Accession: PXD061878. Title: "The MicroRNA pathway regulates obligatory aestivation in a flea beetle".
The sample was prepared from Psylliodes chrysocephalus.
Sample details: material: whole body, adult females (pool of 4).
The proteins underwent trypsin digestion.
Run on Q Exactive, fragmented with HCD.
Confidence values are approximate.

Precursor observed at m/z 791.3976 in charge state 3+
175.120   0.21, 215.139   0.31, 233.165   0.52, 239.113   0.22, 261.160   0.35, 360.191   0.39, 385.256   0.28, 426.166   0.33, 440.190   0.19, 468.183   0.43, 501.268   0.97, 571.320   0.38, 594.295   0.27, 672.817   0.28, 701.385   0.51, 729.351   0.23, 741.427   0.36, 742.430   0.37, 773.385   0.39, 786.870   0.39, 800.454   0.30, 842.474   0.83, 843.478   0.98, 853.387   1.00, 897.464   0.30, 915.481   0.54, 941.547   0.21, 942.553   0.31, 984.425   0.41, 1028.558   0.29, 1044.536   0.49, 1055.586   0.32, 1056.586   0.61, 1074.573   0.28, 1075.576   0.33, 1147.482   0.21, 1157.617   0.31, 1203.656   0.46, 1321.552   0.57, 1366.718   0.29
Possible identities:
* TGDGHPFKDFLELDVSLPQEK | 90%
Mods: none
Formula: C107H162N26O35
Precursor mass error: +0.6 ppm
Intensity explained: 29%
Backbone bonds with an ion: 7 of 20
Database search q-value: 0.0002
Protein's organism: Psylliodes chrysocephalus
Neutral mass: 2371.171 Da
Stretches of unproven order: T1-H5, P6-L11, S16-L17, P18-K21
Annotated peaks:
175.120   0.21 "unassigned", 215.139   0.31 "unassigned", 233.165   0.52 "unassigned", 239.113   0.22 "unassigned", 261.160   0.35 "unassigned", 360.191   0.39 "unassigned", 385.256   0.28 "unassigned", 426.166   0.33 "unassigned", 440.190   0.19 "a5", 468.183   0.43 "b5", 501.268   0.97 "y4", 571.320   0.38 "unassigned", 594.295   0.27 "unassigned", 672.817   0.28 "b12++", 701.385   0.51 "y6", 729.351   0.23 "b13++", 741.427   0.36 "unassigned", 742.430   0.37 "unassigned", 773.385   0.39 "unassigned", 786.870   0.39 "b14++", 800.454   0.30 "y7", 842.474   0.83 "unassigned", 843.478   0.98 "unassigned", 853.387   1.00 "unassigned", 897.464   0.30 "y8-H2O", 915.481   0.54 "y8", 941.547   0.21 "unassigned", 942.553   0.31 "unassigned", 984.425   0.41 "unassigned", 1028.558   0.29 "y9", 1044.536   0.49 "unassigned", 1055.586   0.32 "unassigned", 1056.586   0.61 "unassigned", 1074.573   0.28 "unassigned", 1075.576   0.33 "unassigned", 1147.482   0.21 "unassigned", 1157.617   0.31 "y10", 1203.656   0.46 "unassigned", 1321.552   0.57 "unassigned", 1366.718   0.29 "unassigned"